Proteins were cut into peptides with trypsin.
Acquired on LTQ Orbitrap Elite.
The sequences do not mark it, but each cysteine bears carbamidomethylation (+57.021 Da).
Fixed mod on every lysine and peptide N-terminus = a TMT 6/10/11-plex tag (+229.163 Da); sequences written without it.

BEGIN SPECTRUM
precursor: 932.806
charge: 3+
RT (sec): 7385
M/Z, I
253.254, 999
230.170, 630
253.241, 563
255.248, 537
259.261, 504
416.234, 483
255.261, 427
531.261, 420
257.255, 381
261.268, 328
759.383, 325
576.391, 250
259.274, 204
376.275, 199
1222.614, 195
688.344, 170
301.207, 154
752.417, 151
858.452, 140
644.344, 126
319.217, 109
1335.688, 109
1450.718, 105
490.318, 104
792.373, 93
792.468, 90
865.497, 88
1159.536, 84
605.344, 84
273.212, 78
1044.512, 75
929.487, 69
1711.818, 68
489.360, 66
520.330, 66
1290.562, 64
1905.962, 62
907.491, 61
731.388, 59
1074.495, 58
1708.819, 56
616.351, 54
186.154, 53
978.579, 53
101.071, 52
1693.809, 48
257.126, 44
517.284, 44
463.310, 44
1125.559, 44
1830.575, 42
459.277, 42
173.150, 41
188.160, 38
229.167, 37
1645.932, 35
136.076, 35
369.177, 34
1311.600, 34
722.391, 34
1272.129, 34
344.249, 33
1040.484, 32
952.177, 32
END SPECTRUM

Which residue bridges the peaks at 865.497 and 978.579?
The residue mass of leucine or isoleucine (L/I) is 113.084, which matches the gap of 113.082.

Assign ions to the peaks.
y1 (376.275); y2 (490.318); y3 (605.344); y4 (752.417); y5 (865.497); y6 (978.579); b2 (416.234); b3 (517.284); b5 (688.344); b6 (759.383); b7 (858.452); b8 (929.487); b9 (1044.512); b10 (1159.536); a6 (731.388); Q immonium (101.071); intact tag (230.170)

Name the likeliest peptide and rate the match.
DATGNAVADDTSSQQQLIFDNK (near certain)

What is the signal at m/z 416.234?
For m/z 416.234, the assignment is b2: the first 2 residues (DA), charge 1+.

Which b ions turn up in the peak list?
b2, b3, b5, b6, b7, b8, b9 and b10.